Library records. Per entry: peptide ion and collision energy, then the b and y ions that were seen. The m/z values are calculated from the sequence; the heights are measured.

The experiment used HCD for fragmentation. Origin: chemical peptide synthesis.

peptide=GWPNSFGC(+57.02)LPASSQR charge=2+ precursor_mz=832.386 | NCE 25
175.119, 1 <y1>
244.108, 4 <b2>
303.178, 1 <y2>
341.161, 1 <b3>
390.210, 1 <y3>
477.242, 1 <y4>
542.236, 1 <b5>
548.279, 1 <y5>
645.331, 15 <y6>
689.304, 2 <b6>
710.836, 100 <y13++>
746.326, 1 <b7>
758.416, 3 <y7>
803.875, 1 <y14++>
906.356, 1 <b8>
918.446, 2 <y8>
975.468, 11 <y9>
1019.440, 2 <b9>
1122.536, 5 <y10>
1209.568, 4 <y11>
1323.611, 2 <y12>
1420.664, 3 <y13>

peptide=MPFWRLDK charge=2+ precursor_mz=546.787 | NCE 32
147.113, 36 <y1>
229.101, 5 <b2>
376.169, 8 <b3>
432.740, 11 <y6++>
473.734, 4 <b7++>
481.266, 100 <y7++>
717.404, 27 <y5>
864.473, 46 <y6>
946.460, 4 <b7>
961.525, 46 <y7>

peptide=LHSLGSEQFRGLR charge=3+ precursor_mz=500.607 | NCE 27
175.119, 5 <y1>
251.150, 29 <b2>
338.182, 3 <b3>
388.730, 2 <y6++>
496.767, 4 <y8++>
525.278, 8 <y9++>
581.820, 11 <y10++>
625.336, 100 <y11++>
693.865, 5 <y12++>

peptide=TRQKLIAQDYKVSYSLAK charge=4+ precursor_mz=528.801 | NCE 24
147.113, 15 <y1>
218.150, 3 <y2>
314.200, 10 <b5++>
370.742, 10 <b6++>
384.219, 5 <y7++>
406.261, 2 <b7++>
418.266, 2 <y4>
448.266, 3 <y8++>
482.281, 10 <b12+++>
495.936, 2 <y13+++>
511.291, 7 <b13+++>
514.310, 21 <b4>
527.804, 100 <b9++>
529.798, 71 <y9++>
533.631, 5 <y14+++>
581.329, 3 <y5>
587.311, 3 <y10++>
609.336, 8 <b10++>
627.394, 4 <b5>
632.351, 6 <b16+++>
651.340, 7 <y11++>
668.361, 16 <y6>
673.383, 16 <b11++>
686.859, 25 <y12++>
743.401, 19 <y13++>
767.430, 14 <y7>

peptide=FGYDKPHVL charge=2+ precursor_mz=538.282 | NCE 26
132.102, 12 <y1>
205.097, 19 <b2>
231.170, 25 <y2>
423.201, 44 <b7++>
436.237, 28 <y7++>
464.748, 51 <y8++>
465.282, 23 <y4>
472.735, 100 <b8++>
483.187, 15 <b4>
593.377, 23 <y5>
708.404, 45 <y6>
845.394, 53 <b7>
871.467, 26 <y7>
928.489, 33 <y8>

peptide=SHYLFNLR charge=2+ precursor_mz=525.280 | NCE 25
175.119, 3 <y1>
225.098, 88 <b2>
288.203, 1 <y2>
388.162, 28 <b3>
402.246, 3 <y3>
481.764, 18 <y7++>
501.246, 6 <b4>
549.314, 17 <y4>
648.314, 1 <b5>
662.398, 35 <y5>
762.357, 1 <b6>
825.462, 100 <y6>
875.441, 1 <b7>